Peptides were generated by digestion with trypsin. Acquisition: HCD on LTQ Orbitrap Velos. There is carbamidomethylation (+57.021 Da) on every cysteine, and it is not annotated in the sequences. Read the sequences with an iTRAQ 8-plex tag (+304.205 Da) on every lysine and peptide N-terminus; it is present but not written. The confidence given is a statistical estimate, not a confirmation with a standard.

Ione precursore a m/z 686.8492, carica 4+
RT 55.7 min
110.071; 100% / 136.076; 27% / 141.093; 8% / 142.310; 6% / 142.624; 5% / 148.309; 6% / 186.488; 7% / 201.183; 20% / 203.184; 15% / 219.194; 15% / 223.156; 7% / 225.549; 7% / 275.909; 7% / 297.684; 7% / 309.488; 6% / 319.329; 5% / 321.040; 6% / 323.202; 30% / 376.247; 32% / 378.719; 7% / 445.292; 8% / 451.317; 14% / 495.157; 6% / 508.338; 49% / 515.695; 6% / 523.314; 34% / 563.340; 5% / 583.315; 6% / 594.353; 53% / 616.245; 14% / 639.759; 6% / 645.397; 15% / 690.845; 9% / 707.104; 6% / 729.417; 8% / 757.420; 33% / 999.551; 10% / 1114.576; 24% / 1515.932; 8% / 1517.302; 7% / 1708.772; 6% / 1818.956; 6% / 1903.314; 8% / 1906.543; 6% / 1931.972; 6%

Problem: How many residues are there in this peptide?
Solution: 18 amino acid residues.

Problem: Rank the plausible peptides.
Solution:
1. AFAYLEDLHSEFDEQHGK - 0.99

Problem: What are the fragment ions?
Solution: {"110.071": "Imm-H", "594.353": "b3", "508.338": "y2", "523.314": "b2", "757.420": "b4", "376.247": "b1", "323.202": "y3^2+", "136.076": "Imm-Y", "1114.576": "b7", "645.397": "y3", "451.317": "y1", "999.551": "b6", "690.845": "y9^2+", "729.417": "a4", "378.719": "y4-17^2+"}

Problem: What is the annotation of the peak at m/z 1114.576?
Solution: m/z 1114.576 corresponds to b7, i.e. the first 7 residues (AFAYLED), charge 1+.

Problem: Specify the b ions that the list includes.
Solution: b1, b2, b3, b4, b6 and b7.

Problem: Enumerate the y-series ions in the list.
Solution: y1, y2, y3 and y9.